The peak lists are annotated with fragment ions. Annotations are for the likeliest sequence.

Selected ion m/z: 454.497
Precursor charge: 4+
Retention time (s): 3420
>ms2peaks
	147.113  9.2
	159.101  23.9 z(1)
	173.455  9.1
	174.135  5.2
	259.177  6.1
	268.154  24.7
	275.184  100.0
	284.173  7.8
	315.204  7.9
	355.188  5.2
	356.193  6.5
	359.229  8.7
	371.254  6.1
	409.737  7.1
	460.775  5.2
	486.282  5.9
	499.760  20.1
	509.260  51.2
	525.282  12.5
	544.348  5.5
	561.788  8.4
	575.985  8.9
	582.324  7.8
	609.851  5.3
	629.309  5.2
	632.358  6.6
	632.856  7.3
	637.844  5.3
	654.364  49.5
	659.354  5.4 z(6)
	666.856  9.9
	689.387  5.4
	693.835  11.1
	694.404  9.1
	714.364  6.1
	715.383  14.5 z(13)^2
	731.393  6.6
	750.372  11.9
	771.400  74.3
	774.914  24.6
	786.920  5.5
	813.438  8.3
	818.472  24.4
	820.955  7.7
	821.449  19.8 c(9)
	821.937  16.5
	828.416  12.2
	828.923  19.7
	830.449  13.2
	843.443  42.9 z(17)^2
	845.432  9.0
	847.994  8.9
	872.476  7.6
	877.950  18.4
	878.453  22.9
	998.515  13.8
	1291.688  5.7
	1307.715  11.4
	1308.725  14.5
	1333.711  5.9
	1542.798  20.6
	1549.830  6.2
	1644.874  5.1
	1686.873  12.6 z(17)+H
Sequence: IGGAALSPHAQHISVNSR
Confidence in the match: fairly high
Modifications: none; Formula: C77H127N27O24; Bond coverage: 5 of 17; Protein: Adhesion G protein-coupled receptor A2 (Adgra2, Q91ZV8); Organism: Mus musculus; Measured neutral mass: 1813.959 Da

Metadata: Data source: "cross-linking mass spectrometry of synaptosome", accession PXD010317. The analysed material came from Mus musculus. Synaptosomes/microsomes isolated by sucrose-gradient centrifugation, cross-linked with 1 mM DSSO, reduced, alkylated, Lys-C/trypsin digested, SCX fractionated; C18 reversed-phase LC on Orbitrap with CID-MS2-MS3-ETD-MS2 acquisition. Sample details: run type: fraction series; strain: C57BL/6; material: cerebellum; extract: synaptosome fraction; treatment: DSSO cross-linking; fraction: SCX fraction 19. Digestion: trypsin. Which instrument and fragmentation? LTQ Orbitrap Elite and ETD.